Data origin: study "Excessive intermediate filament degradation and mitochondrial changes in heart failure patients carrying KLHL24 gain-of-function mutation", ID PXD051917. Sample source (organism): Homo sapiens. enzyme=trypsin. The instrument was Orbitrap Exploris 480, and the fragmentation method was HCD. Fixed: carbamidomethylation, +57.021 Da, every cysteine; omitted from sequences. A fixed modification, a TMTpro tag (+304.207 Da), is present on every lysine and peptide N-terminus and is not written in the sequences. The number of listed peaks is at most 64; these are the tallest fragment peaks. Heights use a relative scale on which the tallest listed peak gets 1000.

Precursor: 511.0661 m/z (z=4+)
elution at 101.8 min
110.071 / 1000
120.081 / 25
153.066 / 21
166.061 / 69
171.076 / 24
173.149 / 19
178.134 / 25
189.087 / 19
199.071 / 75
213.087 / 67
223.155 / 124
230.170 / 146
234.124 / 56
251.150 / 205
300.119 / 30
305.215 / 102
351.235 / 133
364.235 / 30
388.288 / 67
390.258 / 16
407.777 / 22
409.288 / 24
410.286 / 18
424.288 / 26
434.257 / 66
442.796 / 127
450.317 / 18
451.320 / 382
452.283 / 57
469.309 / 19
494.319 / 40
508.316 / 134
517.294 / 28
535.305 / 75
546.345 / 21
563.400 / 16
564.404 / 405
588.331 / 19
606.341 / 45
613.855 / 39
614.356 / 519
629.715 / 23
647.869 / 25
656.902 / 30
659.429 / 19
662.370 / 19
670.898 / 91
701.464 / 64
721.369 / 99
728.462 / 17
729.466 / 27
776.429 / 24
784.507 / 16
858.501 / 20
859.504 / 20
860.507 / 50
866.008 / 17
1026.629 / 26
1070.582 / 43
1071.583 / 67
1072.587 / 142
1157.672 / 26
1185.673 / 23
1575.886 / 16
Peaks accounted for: 451.320 = y1+ +K, 564.404 = y2+ +L, 701.464 = y3+ +H, 351.235 = y3++, 407.777 = y4++ +L, 1026.629 = y6+ +PD, 1157.672 = y7+ +M, 452.283 = b1+ +F, 442.796 = b2++ +K, 508.316 = b3++ +M, 614.356 = b5++ +PD, 670.898 = b6++ +L, 424.288 = a1+, 213.087 = internal PD, 223.155 = internal LH-CO, 251.150 = internal LH, 364.235 = internal LHL, 776.429 = internal KMPD, 110.071 = H immonium, 120.081 = F immonium, 305.215 = cleaved tag
Top hit: FKMPDLHLK - 0.99
Chemical formula: C77[13C]21H160N16[15N]6O21S; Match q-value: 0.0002; Neutral mass: 2040.235 Da; Order not fixed by the main ion series: P4-D5